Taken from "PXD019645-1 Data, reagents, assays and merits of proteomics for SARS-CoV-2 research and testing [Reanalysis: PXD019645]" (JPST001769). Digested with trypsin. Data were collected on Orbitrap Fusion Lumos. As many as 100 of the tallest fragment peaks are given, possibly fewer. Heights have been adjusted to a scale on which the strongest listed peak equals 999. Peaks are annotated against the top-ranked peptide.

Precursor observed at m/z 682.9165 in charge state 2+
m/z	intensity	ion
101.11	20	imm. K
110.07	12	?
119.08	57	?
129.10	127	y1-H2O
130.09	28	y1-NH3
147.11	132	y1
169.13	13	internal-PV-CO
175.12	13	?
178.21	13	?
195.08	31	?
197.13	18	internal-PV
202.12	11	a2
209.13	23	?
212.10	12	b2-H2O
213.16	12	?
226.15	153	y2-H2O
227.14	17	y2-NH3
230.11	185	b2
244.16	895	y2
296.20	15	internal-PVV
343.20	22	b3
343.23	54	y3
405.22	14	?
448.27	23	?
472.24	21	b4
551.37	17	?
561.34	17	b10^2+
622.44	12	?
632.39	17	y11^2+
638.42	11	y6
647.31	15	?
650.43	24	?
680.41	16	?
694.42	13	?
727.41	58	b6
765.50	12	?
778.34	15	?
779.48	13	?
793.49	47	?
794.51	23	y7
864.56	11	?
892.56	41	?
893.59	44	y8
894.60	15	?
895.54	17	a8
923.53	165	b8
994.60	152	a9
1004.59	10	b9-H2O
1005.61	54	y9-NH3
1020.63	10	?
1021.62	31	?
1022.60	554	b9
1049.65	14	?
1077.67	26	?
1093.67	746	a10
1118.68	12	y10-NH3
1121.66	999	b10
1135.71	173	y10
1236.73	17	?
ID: TQLEVRPVVVPK, 99%
Modifications: none
Precursor error: -0.2 ppm
Bond coverage: 10 of 11
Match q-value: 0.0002